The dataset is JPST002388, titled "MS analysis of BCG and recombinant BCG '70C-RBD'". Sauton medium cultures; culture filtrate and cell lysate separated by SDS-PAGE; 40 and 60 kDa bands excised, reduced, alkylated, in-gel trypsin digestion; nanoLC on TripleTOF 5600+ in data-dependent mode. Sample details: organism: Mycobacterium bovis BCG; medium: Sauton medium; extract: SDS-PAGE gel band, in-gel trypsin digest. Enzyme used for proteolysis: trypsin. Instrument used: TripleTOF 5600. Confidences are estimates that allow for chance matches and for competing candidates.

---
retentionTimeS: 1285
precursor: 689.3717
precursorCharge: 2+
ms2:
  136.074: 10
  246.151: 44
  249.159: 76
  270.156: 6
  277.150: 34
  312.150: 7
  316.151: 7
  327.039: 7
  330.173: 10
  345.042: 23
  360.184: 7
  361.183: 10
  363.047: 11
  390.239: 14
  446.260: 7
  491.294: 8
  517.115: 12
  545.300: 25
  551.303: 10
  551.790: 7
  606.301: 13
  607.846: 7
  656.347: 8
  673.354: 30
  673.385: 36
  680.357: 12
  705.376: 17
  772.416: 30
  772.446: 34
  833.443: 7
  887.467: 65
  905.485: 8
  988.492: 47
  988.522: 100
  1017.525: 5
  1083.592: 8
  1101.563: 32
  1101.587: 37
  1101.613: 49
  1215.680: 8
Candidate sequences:
- YLLTDVQLADAR | 99%
Modifications: none | Theoretical neutral mass: 1376.7300 Da | Error: -0.8 ppm | Matched intensity: 57% | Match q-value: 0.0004 | Observed mass: 1376.729 Da
Assigned peaks:
a_2: 249.159
y_8: 887.467
y_9: 988.492
y_2: 246.151
y_10: 1101.587
y_7: 772.446
b_2: 277.150
y_6: 673.354
y_5: 545.300
b_6: 705.376
b_3: 390.239
precursor-H2O^2: 680.357
imm Y: 136.074
y_3: 361.183
y_10^2: 551.303
b_4: 491.294
y_10-H2O: 1083.592
y_6-NH3: 656.347
y_11^2: 607.846
internal TDV: 316.151
b_7: 833.443